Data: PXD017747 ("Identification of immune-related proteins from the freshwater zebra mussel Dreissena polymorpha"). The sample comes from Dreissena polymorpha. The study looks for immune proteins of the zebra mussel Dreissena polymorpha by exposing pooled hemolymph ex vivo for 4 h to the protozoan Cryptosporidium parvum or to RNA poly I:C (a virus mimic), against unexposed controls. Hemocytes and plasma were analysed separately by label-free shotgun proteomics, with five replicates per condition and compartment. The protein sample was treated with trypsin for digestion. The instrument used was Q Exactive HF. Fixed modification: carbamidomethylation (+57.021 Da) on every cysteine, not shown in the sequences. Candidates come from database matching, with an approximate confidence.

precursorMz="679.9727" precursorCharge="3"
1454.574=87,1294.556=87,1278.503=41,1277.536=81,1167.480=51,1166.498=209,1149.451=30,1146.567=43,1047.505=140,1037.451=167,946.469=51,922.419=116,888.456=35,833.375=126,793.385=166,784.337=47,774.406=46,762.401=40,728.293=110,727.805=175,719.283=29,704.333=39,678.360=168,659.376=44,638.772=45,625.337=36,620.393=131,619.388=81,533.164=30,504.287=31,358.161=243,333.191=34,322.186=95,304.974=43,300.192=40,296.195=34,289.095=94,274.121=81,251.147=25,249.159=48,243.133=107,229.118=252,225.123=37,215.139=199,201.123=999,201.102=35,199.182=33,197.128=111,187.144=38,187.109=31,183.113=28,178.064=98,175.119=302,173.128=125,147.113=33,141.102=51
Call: DIEIICQEDEDSSSNKR 0.99
Calculated monoisotopic mass: 2036.8957 Da; Mass error: +0.3 ppm; Backbone bonds with an ion: 12 of 16; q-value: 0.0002; Protein match: Microtubule-associated protein RP/EB family member 1 (DPMN_155014, A0A9D4J7I1); Protein positions: 239-255; Protein's organism: Dreissena polymorpha; Observed mass: 2036.896 Da; Stretches of unproven order: D1-I2, S14-K16
Marked peaks:
1454.574=87 y12,1294.556=87 y11,1278.503=41 n/a,1277.536=81 y11-17,1167.480=51 n/a,1166.498=209 y10,1149.451=30 y10-17,1146.567=43 n/a,1047.505=140 n/a,1037.451=167 y9,946.469=51 n/a,922.419=116 y8,888.456=35 n/a,833.375=126 n/a,793.385=166 y7,784.337=47 y13^2+,774.406=46 n/a,762.401=40 n/a,728.293=110 n/a,727.805=175 y12^2+,719.283=29 y12-17^2+,704.333=39 n/a,678.360=168 y6,659.376=44 n/a,638.772=45 y11-18^2+,625.337=36 n/a,620.393=131 n/a,619.388=81 n/a,533.164=30 int CQED,504.287=31 y4,358.161=243 b3,333.191=34 n/a,322.186=95 n/a,304.974=43 n/a,300.192=40 n/a,296.195=34 n/a,289.095=94 int CQ,274.121=81 int IC,251.147=25 n/a,249.159=48 n/a,243.133=107 int IE,229.118=252 b2,225.123=37 int IE-18,215.139=199 int IE-28,201.123=999 a2,201.102=35 n/a,199.182=33 n/a,197.128=111 n/a,187.144=38 n/a,187.109=31 n/a,183.113=28 n/a,178.064=98 n/a,175.119=302 y1,173.128=125 n/a,147.113=33 n/a,141.102=51 n/a